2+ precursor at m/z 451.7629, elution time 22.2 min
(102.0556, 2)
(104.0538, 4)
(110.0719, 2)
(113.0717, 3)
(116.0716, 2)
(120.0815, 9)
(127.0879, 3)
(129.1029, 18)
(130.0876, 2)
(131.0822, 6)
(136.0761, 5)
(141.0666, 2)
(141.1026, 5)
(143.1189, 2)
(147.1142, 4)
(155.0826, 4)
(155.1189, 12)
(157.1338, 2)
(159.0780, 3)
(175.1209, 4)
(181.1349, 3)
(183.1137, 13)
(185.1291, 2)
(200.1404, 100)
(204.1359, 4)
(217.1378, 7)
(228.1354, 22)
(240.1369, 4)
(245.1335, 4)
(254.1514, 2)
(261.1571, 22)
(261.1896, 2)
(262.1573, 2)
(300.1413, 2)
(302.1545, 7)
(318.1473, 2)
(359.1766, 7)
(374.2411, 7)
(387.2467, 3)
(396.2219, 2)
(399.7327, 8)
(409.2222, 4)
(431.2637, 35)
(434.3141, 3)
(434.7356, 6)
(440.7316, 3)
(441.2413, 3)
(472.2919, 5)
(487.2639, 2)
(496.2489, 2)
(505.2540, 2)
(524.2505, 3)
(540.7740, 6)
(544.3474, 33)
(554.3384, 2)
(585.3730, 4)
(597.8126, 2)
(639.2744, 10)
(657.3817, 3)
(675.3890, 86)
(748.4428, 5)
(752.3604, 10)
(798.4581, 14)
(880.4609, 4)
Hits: {"NIMIGLGGK": "99%"}
Mods: none
Formula: C39H71N11O11S
Monoisotopic mass: 901.5055 Da
Mass error: +6.3 ppm
Intensity explained: 64%
Protein match: Formate--tetrahydrofolate ligase (fhs, A0A8S0VVP6)
Location: 197-205
Species: Acididesulfobacillus acetoxydans
Observed mass: 901.511 Da
Matched peaks:
| m/z | ion |
|---|---|
| 104.0538 | immonium M |
| 129.1029 | y_1-18 |
| 130.0876 | y_1-17 |
| 147.1142 | y_1 |
| 200.1404 | a_2 |
| 204.1359 | y_2 |
| 217.1378 | internal-IM-28 |
| 228.1354 | b_2 |
| 245.1335 | internal-IM |
| 261.1571 | y_3 |
| 302.1545 | internal-MIG |
| 359.1766 | b_3 |
| 374.2411 | y_4 |
| 431.2637 | y_5 |
| 544.3474 | y_6 |
| 675.3890 | y_7 |
Probably co-isolated: GTLAEKIDDFSR/3 at m/z 451.24, with b_2 159.0780, y_1 175.1209, y_3 409.2222, y_4 524.2505, y_5 639.2744, y_6 752.3604, y_7 880.4609

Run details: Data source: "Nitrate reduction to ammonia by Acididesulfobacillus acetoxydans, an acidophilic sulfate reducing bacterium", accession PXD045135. Organism: Acididesulfobacillus acetoxydans. Digestion of the proteins employed trypsin. The mass spectrometer used was Orbitrap Exploris 480, with HCD as the fragmentation method.